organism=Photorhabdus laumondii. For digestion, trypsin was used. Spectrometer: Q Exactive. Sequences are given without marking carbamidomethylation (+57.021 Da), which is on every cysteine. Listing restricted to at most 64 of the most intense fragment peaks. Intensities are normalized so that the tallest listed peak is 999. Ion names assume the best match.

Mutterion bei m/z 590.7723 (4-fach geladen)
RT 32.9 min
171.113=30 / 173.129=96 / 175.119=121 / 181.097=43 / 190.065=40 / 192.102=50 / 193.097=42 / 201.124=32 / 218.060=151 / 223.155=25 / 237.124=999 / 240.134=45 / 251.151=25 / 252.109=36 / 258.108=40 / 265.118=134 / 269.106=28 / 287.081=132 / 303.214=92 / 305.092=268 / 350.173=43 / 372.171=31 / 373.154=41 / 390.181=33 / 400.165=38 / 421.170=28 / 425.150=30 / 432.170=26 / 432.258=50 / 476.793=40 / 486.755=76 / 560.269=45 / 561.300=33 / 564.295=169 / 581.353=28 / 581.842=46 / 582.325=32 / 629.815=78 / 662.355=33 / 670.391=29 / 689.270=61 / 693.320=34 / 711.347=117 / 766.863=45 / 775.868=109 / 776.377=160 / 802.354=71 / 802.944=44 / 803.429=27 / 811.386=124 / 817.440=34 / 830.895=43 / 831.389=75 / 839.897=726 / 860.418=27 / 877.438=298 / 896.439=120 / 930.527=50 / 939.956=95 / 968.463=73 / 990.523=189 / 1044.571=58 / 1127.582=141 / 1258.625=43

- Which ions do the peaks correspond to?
  237.124  a2+
839.897  y14++
877.438  y7+
305.092  internal CGS
990.523  y8+
564.295  y9++
776.377  y12++ M+1
218.060  internal CG
1127.582  y9+
265.118  b2+
287.081  internal CGS-H2O
811.386  y13++
175.119  y1+
896.439  y15++
711.347  y11++
775.868  y12++
173.129  internal SI-CO
939.956  y16++
303.214  y2+
629.815  y10++
486.755  y8-H2O++
831.389  y14-NH3++
968.463  y17++
432.258  y3+
560.269  y14+++
766.863  y12-H2O++
1258.625  y10+
830.895  y14-H2O++
258.108  internal GAE
190.065  internal CG-CO
561.300  y4+
201.124  internal SI
425.150  b3+
171.113  internal IG
269.106  internal MH
421.170  internal GAEY
860.418  y7-NH3+
432.170  internal YMH
223.155  internal HI-CO
251.151  internal HI

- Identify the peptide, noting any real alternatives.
  TYCGSIGAEYMHITNTEEKR, secure

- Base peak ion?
  The ion a2+ gives the peak at m/z 237.124; it corresponds to the first 2 residues (TY), charge 1+, minus CO.

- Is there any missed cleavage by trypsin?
  Missed cleavages: 1; C-terminal to K19.

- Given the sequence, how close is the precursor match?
  The m/z calculates to 590.7716, so the error is +1.2 ppm.